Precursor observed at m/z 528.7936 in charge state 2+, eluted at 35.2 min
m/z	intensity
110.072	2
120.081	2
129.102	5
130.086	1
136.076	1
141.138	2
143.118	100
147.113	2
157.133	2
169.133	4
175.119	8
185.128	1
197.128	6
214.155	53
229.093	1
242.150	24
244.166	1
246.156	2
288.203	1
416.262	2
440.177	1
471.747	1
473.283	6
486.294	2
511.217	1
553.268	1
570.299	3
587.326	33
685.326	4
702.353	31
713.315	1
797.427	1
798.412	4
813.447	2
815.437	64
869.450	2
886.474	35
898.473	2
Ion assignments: 175.119 -> y1 +R; 246.156 -> y2 +A; 416.262 -> y4 +GL; 473.283 -> y5 +G; 587.326 -> y6 +N; 702.353 -> y7 +D; 815.437 -> y8 +L; 886.474 -> y9 +A; 242.150 -> b2 +[Carbamidomethyl]-LA; 570.299 -> y6-NH3; 685.326 -> y7-NH3; 797.427 -> y8-H2O; 798.412 -> y8-NH3; 869.450 -> y9-NH3; 143.118 -> a1; 214.155 -> a2; 157.133 -> int AL-CO; 185.128 -> int AL; 229.093 -> int NGG
Proposed sequence: [Carbamidomethyl]-LALDNGGLAR - favoured
Measured neutral mass: 1055.573 Da

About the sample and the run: Taxon: Homo sapiens. Proteins were digested with trypsin. Which instrument and fragmentation? Q Exactive and HCD.